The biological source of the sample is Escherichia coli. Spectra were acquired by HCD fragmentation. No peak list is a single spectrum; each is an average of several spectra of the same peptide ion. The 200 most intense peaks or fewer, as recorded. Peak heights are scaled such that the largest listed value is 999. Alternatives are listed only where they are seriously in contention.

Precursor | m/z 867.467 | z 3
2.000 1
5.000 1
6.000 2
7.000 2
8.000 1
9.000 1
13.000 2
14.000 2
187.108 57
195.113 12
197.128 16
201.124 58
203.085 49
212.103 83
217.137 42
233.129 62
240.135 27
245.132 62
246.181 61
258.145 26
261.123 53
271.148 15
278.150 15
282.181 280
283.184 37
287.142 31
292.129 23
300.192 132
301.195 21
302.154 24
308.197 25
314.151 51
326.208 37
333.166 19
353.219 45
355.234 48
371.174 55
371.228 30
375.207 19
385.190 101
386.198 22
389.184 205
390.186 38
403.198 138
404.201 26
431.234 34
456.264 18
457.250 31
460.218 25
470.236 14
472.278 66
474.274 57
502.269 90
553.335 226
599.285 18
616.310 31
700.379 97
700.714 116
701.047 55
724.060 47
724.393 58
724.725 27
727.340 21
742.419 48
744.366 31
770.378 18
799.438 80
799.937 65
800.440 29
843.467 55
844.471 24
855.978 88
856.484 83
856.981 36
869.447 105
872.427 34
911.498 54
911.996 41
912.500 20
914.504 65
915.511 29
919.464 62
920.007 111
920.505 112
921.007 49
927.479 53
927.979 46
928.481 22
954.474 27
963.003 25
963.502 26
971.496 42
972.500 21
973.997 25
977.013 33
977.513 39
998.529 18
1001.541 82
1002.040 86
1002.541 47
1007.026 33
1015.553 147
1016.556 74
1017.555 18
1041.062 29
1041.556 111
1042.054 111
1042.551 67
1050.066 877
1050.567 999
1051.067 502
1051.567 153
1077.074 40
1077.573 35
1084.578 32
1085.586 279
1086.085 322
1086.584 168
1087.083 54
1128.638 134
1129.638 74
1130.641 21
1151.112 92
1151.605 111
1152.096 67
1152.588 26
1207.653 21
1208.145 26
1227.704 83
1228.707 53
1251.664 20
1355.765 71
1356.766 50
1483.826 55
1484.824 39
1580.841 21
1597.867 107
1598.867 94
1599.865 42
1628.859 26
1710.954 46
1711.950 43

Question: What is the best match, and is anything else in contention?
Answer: VSLMAPYQINQQVITATRNPEVK - secure

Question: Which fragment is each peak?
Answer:
| m/z | ion |
|---|---|
| 187.108 | b2 |
| 201.124 | int(SL) |
| 203.085 | int(MA) |
| 212.103 | int(NP) |
| 217.137 | int(LM-CO) |
| 233.129 | int(PY-CO) |
| 245.132 | int(LM) |
| 246.181 | y2 |
| 261.123 | int(PY) |
| 271.148 | int(RN) |
| 282.181 | b3-H2O |
| 283.184 | b3-H2O iso1 |
| 292.129 | int(YQ) |
| 300.192 | b3 |
| 301.195 | b3 iso1 |
| 371.174 | int(NQQ) |
| 389.184 | int(PYQ) |
| 390.186 | int(PYQ) iso1 |
| 403.198 | int(SLMA) |
| 404.201 | int(SLMA) iso1 |
| 431.234 | b4 |
| 460.218 | int(APYQ) |
| 470.236 | int(NQQV) |
| 472.278 | y4 |
| 474.274 | a5 |
| 502.269 | b5 |
| 616.310 | int(PYQIN) |
| 742.419 | y6 |
| 744.366 | int(PYQINQ) |
| 799.438 | y14^2 |
| 799.937 | y14^2 iso1 |
| 800.440 | y14^2 iso2 |
| 843.467 | y7 |
| 844.471 | y7 iso1 |
| 855.978 | y15^2 |
| 856.484 | y15^2 iso1 |
| 856.981 | y15^2 iso2 |
| 872.427 | b8-H2O |
| 911.498 | y16-NH3^2 |
| 911.996 | y16-NH3^2 iso1 |
| 912.500 | y16-NH3^2 iso2 |
| 914.504 | y8 |
| 915.511 | y8 iso1 |
| 920.007 | y16^2 |
| 920.505 | y16^2 iso1 |
| 921.007 | y16^2 iso2 |
| 998.529 | y9-NH3 |
| 1001.541 | y17^2 |
| 1002.040 | y17^2 iso1 |
| 1002.541 | y17^2 iso2 |
| 1015.553 | y9 |
| 1016.556 | y9 iso1 |
| 1017.555 | y9 iso2 |
| 1041.062 | y18-H2O^2 |
| 1041.556 | y18-NH3^2 |
| 1042.054 | y18-NH3^2 iso1 |
| 1042.551 | y18-NH3^2 iso2 |
| 1050.066 | y18^2 |
| 1050.567 | y18^2 iso1 |
| 1051.067 | y18^2 iso2 |
| 1051.567 | y18^2 iso3 |
| 1077.074 | y19-NH3^2 |
| 1077.573 | y19-NH3^2 iso1 |
| 1085.586 | y19^2 |
| 1086.085 | y19^2 iso1 |
| 1086.584 | y19^2 iso2 |
| 1087.083 | y19^2 iso3 |
| 1128.638 | y10 |
| 1129.638 | y10 iso1 |
| 1130.641 | y10 iso2 |
| 1151.112 | y20^2 |
| 1151.605 | y20^2 iso1 |
| 1152.096 | y20^2 iso2 |
| 1152.588 | y20^2 iso3 |
| 1207.653 | y21^2 |
| 1208.145 | y21^2 iso1 |
| 1227.704 | y11 |
| 1228.707 | y11 iso1 |
| 1355.765 | y12 |
| 1356.766 | y12 iso1 |
| 1483.826 | y13 |
| 1484.824 | y13 iso1 |
| 1580.841 | y14-NH3 |
| 1597.867 | y14 |
| 1598.867 | y14 iso1 |
| 1599.865 | y14 iso2 |
| 1710.954 | y15 |
| 1711.950 | y15 iso1 |

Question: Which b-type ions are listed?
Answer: b2, b3, b4 and b5.

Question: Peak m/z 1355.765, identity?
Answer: The signal at m/z 1355.765 corresponds to y12, namely the last 12 residues (QVITATRNPEVK), charge 1+.

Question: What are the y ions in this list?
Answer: y2, y4, y6, y7, y8, y9, y10, y11, y12, y13, y14, y15, y16, y17, y18, y19, y20 and y21.